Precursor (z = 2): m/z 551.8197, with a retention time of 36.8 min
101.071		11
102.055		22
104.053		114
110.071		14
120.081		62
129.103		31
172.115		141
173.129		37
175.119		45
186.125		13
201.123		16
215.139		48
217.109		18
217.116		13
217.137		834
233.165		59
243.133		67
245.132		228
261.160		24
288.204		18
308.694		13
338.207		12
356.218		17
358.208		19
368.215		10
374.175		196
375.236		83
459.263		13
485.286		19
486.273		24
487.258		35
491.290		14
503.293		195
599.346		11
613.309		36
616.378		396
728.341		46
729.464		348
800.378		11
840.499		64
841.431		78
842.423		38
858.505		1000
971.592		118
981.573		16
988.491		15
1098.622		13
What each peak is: 101.071 (immonium Q), 102.055 (immonium E), 104.053 (immonium M), 173.129 (internal SL-CO), 175.119 (y1), 201.123 (internal SL), 215.139 (internal IE-CO), 217.137 (a2), 243.133 (internal IE), 245.132 (b2), 288.204 (y2), 308.694 (y5²⁺), 338.207 (internal IEI-H2O), 356.218 (internal IEI), 358.208 (y3-NH3), 374.175 (b3), 375.236 (y3), 459.263 (a4), 485.286 (y4-H2O), 486.273 (y4-NH3), 487.258 (b4), 503.293 (y4), 599.346 (y5-NH3), 616.378 (y5), 729.464 (y6), 840.499 (y7-H2O), 858.505 (y7), 971.592 (y8)
Ranking:
1. MIEILQSLR - very strong, 99%
Mods: none | Formula: C48H87N13O14S | Calculated monoisotopic mass: 1101.6216 Da | Intensity explained: 86% | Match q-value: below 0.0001 | Precursor neutral mass: 1101.625 Da

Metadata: Organisms in this study: Cellulophaga lytica and Pseudosulfitobacter pseudonitzschiae. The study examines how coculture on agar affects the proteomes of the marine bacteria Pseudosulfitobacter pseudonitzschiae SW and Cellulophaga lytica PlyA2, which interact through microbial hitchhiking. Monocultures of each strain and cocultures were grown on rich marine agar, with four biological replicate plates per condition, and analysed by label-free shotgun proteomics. Sample details: material: cells from agar colonies; medium: RMAR agar (1.2% agar). Protease for the digest: trypsin. Setup: Orbitrap Exploris 480, HCD.